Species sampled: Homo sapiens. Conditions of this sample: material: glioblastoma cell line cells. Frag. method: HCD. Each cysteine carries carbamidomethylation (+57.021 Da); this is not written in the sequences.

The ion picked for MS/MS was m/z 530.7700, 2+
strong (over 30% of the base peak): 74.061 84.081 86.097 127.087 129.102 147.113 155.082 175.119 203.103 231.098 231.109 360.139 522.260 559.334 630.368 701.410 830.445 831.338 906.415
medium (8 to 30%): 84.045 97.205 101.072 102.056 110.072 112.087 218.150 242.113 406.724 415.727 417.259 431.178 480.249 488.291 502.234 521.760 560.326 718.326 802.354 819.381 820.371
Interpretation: TEEAAAANKR
How sure: very likely, 90%
Molecular formula: C42H73N15O17 | Error: -5.1 ppm | Bond coverage: 8 of 9 | Precursor neutral mass: 1059.525 Da
Assignments:
a1: 74.061
immonium E-18: 84.045
immonium K-17: 84.081
immonium E: 102.056
immonium R-17: 112.087
y1: 175.119
a2: 203.103
b2: 231.098
b3: 360.139
y8-18^2: 406.724
y8^2: 415.727
y3: 417.259
b4: 431.178
y9^2: 480.249
y4: 488.291
precursor-18^2: 521.760
precursor-17^2: 522.260
y5: 559.334
y6: 630.368
y7: 701.410
y8: 830.445